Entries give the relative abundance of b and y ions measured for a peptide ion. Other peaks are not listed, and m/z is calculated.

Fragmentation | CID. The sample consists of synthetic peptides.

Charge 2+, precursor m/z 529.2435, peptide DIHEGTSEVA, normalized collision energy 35
189.123 30 y2
366.177 20 b3
435.185 70 b8 2+
484.720 999 b9 2+
506.246 20 y5
653.289 20 b6
740.321 40 b7
829.369 30 y8
869.364 250 b8
968.432 40 b9

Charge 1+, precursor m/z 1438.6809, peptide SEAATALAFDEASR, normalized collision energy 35
462.231 370 y4
531.241 20 b6
577.258 30 y5
644.325 20 b7
795.363 70 y7
908.447 70 y8
979.484 60 y9
1080.532 70 y10
1106.500 20 b11
1151.569 90 y11
1177.537 10 b12
1222.606 999 y12
1264.569 20 b13
1351.649 30 y13

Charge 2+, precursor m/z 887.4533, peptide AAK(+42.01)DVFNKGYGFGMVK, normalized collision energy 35
313.187 140 b3
377.222 50 y3
428.214 180 b4
429.713 30 y8 2+
434.243 180 y4
458.748 20 b8 2+
487.259 10 b9 2+
493.760 10 y9 2+
527.282 220 b5
550.781 20 y10 2+
568.790 30 b10 2+
581.312 90 y5
597.301 30 b11 2+
624.316 250 y11 2+
638.333 390 y6
670.835 30 b12 2+
673.850 170 y12 2+
674.351 210 b6
699.346 180 b13 2+
731.363 190 y13 2+
764.866 110 b14 2+
788.394 90 b7
801.396 270 y7
814.401 130 b15 2+
816.416 420 y14 2+
851.935 140 y15 2+
858.418 999 y8
916.489 70 b8
973.510 150 b9
986.513 350 y9
1100.556 629 y10
1136.573 320 b10
1193.595 80 b11
1247.624 919 y11
1340.663 130 b12
1346.693 360 y12
1397.685 60 b13
1461.719 330 y13
1528.725 150 b14
1627.794 170 b15
1631.825 10 y14

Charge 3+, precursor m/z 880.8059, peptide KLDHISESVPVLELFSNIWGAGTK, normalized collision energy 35
305.182 80 y3
357.213 40 b3
376.219 70 y4
412.219 40 b7 2+
433.241 270 y5
455.735 20 b8 2+
494.272 30 b4
505.269 60 b9 2+
540.777 60 y10 2+
553.796 70 b10 2+
597.319 60 y11 2+
603.330 80 b11 2+
607.356 50 b5
619.320 390 y6
659.872 90 b12 2+
661.841 90 y12 2+
694.388 70 b6
718.383 110 y13 2+
724.393 480 b13 2+
732.404 130 y7
767.917 180 y14 2+
780.935 779 b14 2+
816.443 160 y15 2+
823.431 230 b7
846.447 350 y8
854.469 809 b15 2+
865.977 130 y16 2+
897.985 220 b16 2+
909.493 50 y17 2+
910.463 90 b8
933.479 490 y9
955.007 160 b17 2+
974.015 50 y18 2+
1009.531 200 b9
1011.549 789 b18 2+
1017.531 50 y19 2+
1080.547 440 y10
1104.589 999 b19 2+
1106.584 50 b10
1133.099 120 b20 2+
1142.602 50 y21 2+
1168.618 589 b21 2+
1193.631 150 y11
1197.129 80 b22 2+
1200.116 160 y22 2+
1205.652 90 b11
1247.652 100 b23 2+
1256.658 100 y23 2+
1318.737 40 b12
1322.674 90 y12
1435.758 60 y13
1447.779 130 b13
1534.826 10 y14
1560.863 10 b14

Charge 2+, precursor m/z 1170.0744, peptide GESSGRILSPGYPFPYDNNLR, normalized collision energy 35
516.289 619 y4
574.258 60 b6
631.316 30 y5
687.342 20 b7
773.388 10 b15 2+
800.426 80 b8
887.458 120 b9
891.432 120 y7
961.500 40 y16 2+
984.511 20 b10
990.010 30 y17 2+
1033.526 30 y18 2+
1038.500 20 y8
1041.532 50 b11
1077.042 999 y19 2+
1135.553 260 y9
1141.564 20 y20 2+
1204.596 160 b12
1298.616 40 y10
1355.638 60 y11
1448.717 150 b14
1452.691 330 y12
1539.723 120 y13
1652.807 90 y14
1708.833 40 b16
1765.891 70 y15
1823.860 849 b17
1937.903 20 b18

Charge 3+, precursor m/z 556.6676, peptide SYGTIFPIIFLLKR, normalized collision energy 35
251.103 80 b2
409.172 20 b4
522.256 20 b5
529.382 50 y4
573.874 50 y9 2+
630.416 60 y10 2+
680.939 60 y11 2+
709.450 999 y12 2+

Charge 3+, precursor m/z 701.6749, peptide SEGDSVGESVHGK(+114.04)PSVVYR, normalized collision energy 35
217.082 30 b2
274.103 10 b3
360.706 20 y6 2+
389.130 40 b4
437.251 10 y3
476.162 20 b5
510.285 10 y8 2+
575.231 40 b6
578.815 50 y9 2+
623.351 30 y5
628.349 30 y10 2+
632.252 10 b7
671.865 130 y11 2+
692.310 80 b13 2+
720.404 110 y6
736.386 50 y12 2+
761.295 10 b8
764.897 999 y13 2+
814.431 260 y14 2+
857.947 170 y15 2+
915.461 90 y16 2+
943.971 799 y17 2+
964.953 20 b18 2+
1019.563 20 y8

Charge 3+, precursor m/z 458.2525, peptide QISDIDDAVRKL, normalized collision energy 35
242.150 30 b2
258.187 30 y4 2+
260.197 20 y2
293.705 360 y5 2+
351.219 450 y6 2+
408.732 480 y7 2+
416.298 70 y3
444.209 40 b4
465.274 609 y8 2+
515.366 120 y4
522.788 230 y9 2+
557.293 120 b5
566.304 999 y10 2+
586.404 60 y5
621.328 190 b11 2+
622.846 60 y11 2+
672.320 10 b6
701.430 60 y6
816.457 20 y7

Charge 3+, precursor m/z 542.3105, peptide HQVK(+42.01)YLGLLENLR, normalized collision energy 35
175.119 20 y1
268.153 20 b4 2+
288.203 50 y2
322.690 100 y5 2+
349.685 70 b5 2+
379.232 60 y6 2+
402.246 200 y3
406.227 240 b6 2+
407.743 100 y7 2+
434.737 270 b7 2+
464.285 70 y8 2+
491.279 999 b8 2+
531.289 759 y4
535.299 50 b4
547.821 70 b9 2+
612.343 270 b10 2+
644.373 500 y5
669.364 90 b11 2+
698.362 210 b5
725.906 140 b12 2+
757.457 70 y6
811.446 90 b6
814.478 310 y7
868.468 250 b7
927.562 20 y8
981.552 200 b8

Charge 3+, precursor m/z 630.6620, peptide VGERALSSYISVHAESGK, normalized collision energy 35
204.134 30 y2
291.166 119 y3
314.656 194 y6 2+
357.201 30 b7 2+
364.190 89 y7 2+
400.717 15 b8 2+
407.706 194 y8 2+
420.209 134 y4
442.241 30 b4
464.248 283 y9 2+
482.248 179 b9 2+
491.246 403 y5
513.278 30 b5
538.790 75 b10 2+
545.780 45 y10 2+
582.306 194 b11 2+
589.296 89 y11 2+
626.362 30 b6
689.354 209 y13 2+
700.370 313 b13 2+
713.394 75 b7
724.873 30 y14 2+
727.373 313 y7
735.889 209 b14 2+
800.426 686 b8
802.923 89 y15 2+
814.405 999 y8
843.926 89 b16 2+
867.444 30 y16 2+
872.437 194 b17 2+
895.955 89 y17 2+
927.489 224 y9
963.489 552 b9
1076.573 149 b10
1090.553 15 y10
1163.605 60 b11
1262.674 104 b12
1264.617 30 y12

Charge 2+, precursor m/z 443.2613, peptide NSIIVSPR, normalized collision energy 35
175.119 140 y1
202.082 120 b2
272.172 70 y2
286.182 10 y5 2+
315.166 599 b3
342.724 80 y6 2+
359.204 260 y3
386.240 40 y7 2+
428.250 370 b4
458.272 500 y4
527.319 140 b5
571.356 999 y5
614.351 30 b6
684.440 230 y6
711.404 30 b7